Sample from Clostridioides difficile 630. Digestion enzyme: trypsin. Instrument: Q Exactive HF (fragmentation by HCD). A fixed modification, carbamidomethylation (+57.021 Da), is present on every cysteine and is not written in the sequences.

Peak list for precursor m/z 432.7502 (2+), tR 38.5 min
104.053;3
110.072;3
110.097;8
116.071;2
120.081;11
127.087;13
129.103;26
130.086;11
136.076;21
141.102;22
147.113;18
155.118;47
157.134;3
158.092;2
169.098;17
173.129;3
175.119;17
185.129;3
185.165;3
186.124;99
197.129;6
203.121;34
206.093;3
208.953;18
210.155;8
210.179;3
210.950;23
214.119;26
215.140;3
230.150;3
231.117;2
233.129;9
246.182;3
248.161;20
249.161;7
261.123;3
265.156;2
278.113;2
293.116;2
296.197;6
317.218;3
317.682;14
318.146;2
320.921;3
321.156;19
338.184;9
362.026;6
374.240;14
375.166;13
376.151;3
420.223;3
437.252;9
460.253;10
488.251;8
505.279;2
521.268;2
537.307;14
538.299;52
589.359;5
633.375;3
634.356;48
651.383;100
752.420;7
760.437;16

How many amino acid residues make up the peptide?
7 amino acid residues.

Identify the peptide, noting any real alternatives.
- NVITVYR | 99%

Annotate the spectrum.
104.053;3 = unknown
110.072;3 = unknown
110.097;8 = unknown
116.071;2 = unknown
120.081;11 = unknown
127.087;13 = unknown
129.103;26 = unknown
130.086;11 = unknown
136.076;21 = imm. Y
141.102;22 = unknown
147.113;18 = unknown
155.118;47 = unknown
157.134;3 = unknown
158.092;2 = y1-NH3
169.098;17 = unknown
173.129;3 = unknown
175.119;17 = y1
185.129;3 = unknown
185.165;3 = unknown
186.124;99 = a2
197.129;6 = internal IT-H2O
203.121;34 = unknown
206.093;3 = unknown
208.953;18 = unknown
210.155;8 = unknown
210.179;3 = unknown
210.950;23 = unknown
214.119;26 = b2
215.140;3 = internal IT
230.150;3 = unknown
231.117;2 = unknown
233.129;9 = unknown
246.182;3 = unknown
248.161;20 = unknown
249.161;7 = unknown
261.123;3 = unknown
265.156;2 = unknown
278.113;2 = unknown
293.116;2 = unknown
296.197;6 = unknown
317.218;3 = unknown
317.682;14 = y5-NH3++
318.146;2 = unknown
320.921;3 = unknown
321.156;19 = y2-NH3
338.184;9 = y2
362.026;6 = unknown
374.240;14 = unknown
375.166;13 = unknown
376.151;3 = unknown
420.223;3 = y3-NH3
437.252;9 = y3
460.253;10 = unknown
488.251;8 = unknown
505.279;2 = unknown
521.268;2 = y4-NH3
537.307;14 = unknown
538.299;52 = y4
589.359;5 = unknown
633.375;3 = y5-H2O
634.356;48 = y5-NH3
651.383;100 = y5
752.420;7 = unknown
760.437;16 = unknown

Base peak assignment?
m/z 651.383 represents y5, namely the last 5 residues (ITVYR), charge 1+.

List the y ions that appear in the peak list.
y1, y2, y3, y4 and y5.

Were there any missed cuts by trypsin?
No, none.